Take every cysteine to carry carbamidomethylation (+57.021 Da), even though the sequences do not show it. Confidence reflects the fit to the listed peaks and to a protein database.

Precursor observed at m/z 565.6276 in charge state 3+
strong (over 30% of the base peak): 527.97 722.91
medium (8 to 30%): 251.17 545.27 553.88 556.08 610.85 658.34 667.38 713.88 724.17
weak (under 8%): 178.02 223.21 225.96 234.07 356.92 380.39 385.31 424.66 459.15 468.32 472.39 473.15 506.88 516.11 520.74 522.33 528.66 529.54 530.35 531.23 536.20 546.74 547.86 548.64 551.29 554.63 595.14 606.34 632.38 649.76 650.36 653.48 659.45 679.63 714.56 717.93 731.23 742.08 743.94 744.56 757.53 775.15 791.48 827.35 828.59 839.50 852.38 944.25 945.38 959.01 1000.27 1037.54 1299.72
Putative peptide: LHEGRPNLGDMITNK - 0.99
Molecular formula: C71H119N23O23S
Theoretical neutral mass: 1693.8570 Da
Neutral mass: 1693.861 Da
Order taken from the database: G4-D10
Matched peaks:
223.21	a2
251.17	b2
380.39	b3
527.97	y14(3+)
545.27	b10(2+)
606.34	y5
610.85	b11(2+)
658.34	y12(2+) or b12-H2O(2+)
667.38	b12(2+)
713.88	y13-H2O(2+)
717.93	b13(2+)
722.91	y13(2+)
775.15	b14(2+)
791.48	y14(2+)

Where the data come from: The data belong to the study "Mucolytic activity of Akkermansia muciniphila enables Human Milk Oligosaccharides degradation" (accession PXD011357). Species of origin: Akkermansia muciniphila ATCC BAA-835. Cleaved with trypsin. Instrument and fragmentation method: LTQ Orbitrap, CID. MS2 resolution: low (0.5 m/z tolerance).